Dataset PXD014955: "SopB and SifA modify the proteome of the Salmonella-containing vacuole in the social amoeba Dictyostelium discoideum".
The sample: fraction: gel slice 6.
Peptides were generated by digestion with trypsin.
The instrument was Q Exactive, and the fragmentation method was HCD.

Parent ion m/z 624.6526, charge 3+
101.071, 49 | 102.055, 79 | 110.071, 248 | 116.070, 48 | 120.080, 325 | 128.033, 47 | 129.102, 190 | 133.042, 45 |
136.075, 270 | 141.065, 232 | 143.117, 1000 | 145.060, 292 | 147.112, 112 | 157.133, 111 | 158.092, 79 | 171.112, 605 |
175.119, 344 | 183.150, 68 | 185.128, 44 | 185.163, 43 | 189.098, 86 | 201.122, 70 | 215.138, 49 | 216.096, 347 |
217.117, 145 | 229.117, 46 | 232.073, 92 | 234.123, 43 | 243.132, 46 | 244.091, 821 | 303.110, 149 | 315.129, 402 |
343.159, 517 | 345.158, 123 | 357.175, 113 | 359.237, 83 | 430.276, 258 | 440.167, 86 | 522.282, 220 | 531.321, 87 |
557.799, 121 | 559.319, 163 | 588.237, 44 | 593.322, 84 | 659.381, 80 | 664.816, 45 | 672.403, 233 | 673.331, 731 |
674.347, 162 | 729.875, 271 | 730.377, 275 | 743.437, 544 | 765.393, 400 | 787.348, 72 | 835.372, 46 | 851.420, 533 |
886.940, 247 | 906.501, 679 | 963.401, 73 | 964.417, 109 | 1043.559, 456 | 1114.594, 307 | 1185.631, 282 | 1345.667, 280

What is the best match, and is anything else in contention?
VAD[Carbamidomethyl]AIC[Carbamidomethyl]AAHYALEAALR
ID confidence: 90%

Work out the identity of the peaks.
| m/z | ion |
|---|---|
| 175.119 | y1 +R |
| 359.237 | y3 +AL |
| 430.276 | y4 +A |
| 559.319 | y5 +E |
| 672.403 | y6 +L |
| 743.437 | y7 +A |
| 906.501 | y8 +Y |
| 1043.559 | y9 +H |
| 522.282 | y9²⁺ |
| 1114.594 | y10 +A |
| 557.799 | y10²⁺ |
| 1185.631 | y11 +A |
| 593.322 | y11²⁺ |
| 1345.667 | y12 +C[Carbamidomethyl] |
| 673.331 | y12²⁺ |
| 729.875 | y13²⁺ +I |
| 765.393 | y14²⁺ +A |
| 851.420 | y15²⁺ +D[Carbamidomethyl] |
| 886.940 | y16²⁺ +A |
| 171.112 | b2 +VA |
| 343.159 | b3 +D[Carbamidomethyl] |
| 158.092 | y1-NH3 |
| 664.816 | y12-NH3²⁺ |
| 143.117 | a2 |
| 157.133 | internal-AI-CO |
| 185.128 | internal-AI |
| 215.138 | internal-LE-CO |
| 216.096 | internal-AD[Carbamidomethyl]-CO |
| 232.073 | internal-C[Carbamidomethyl]A |
| 243.132 | internal-LE |
| 244.091 | internal-AD[Carbamidomethyl] |
| 303.110 | internal-C[Carbamidomethyl]AA |
| 315.129 | internal-AD[Carbamidomethyl]A |
| 345.158 | internal-AIC[Carbamidomethyl] |
| 357.175 | internal-D[Carbamidomethyl]AI |
| 440.167 | internal-C[Carbamidomethyl]AAH |
| 102.055 | immonium E |
| 110.071 | immonium H |
| 133.042 | immonium C(cam) |
| 136.075 | immonium Y |
| 730.377 | y13²⁺ 13C |

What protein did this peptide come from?
Proliferation-associated protein A (prlA, Q1ZXG4, Dictyostelium discoideum), residues 145 to 161.

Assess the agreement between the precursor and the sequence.
The computed m/z is 624.6526; the error is therefore 0.0 ppm.

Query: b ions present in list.
b2 and b3.